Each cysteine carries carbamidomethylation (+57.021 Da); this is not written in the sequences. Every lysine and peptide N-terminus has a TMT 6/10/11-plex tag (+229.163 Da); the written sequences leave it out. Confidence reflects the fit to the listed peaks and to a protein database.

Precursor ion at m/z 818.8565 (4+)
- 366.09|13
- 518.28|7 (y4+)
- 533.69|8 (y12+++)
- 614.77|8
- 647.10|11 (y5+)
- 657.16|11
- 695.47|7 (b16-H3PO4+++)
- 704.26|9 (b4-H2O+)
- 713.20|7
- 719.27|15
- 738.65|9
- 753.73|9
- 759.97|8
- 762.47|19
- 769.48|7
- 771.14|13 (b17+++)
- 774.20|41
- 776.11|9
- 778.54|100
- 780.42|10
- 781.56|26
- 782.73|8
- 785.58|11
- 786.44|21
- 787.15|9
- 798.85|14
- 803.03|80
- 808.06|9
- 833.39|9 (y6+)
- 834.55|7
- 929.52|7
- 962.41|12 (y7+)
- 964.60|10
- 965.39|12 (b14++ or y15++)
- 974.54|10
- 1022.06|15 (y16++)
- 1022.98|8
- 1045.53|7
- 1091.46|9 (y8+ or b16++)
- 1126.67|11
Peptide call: EEM(+15.99)SLS(+79.97)DLNSQDRVDHEEWEM(+15.99)VPR [0.55]; or EEM(+15.99)S(+79.97)LSDLNSQDRVDHEEWEM(+15.99)VPR [0.45]
The fragments leave the site open.
Protein match: Starch-binding domain-containing protein 1 (STBD1, O95210)

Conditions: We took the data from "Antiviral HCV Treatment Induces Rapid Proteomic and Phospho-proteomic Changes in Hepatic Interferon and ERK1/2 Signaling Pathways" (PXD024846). The sample material stems from Homo sapiens. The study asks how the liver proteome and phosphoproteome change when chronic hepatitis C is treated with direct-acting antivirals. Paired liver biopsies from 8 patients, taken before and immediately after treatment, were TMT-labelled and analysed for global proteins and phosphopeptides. Lysates reduced, alkylated, methanol/chloroform precipitated, LysC/trypsin digested, TMT10plex labelled, pooled; Fe-NTA phosphopeptide enrichment; nanoLC C18 Orbitrap, SPS-MS3 (HCD) and a second HCD-MS2 ion-trap analysis. Sample conditions: material: liver biopsy; clinical group: chronic hepatitis C virus infection; treatment: before and after direct-acting antiviral therapy mixed in TMT plex. The instrument in this experiment was Orbitrap Fusion. Expect fragment mass errors of up to 0.5 m/z.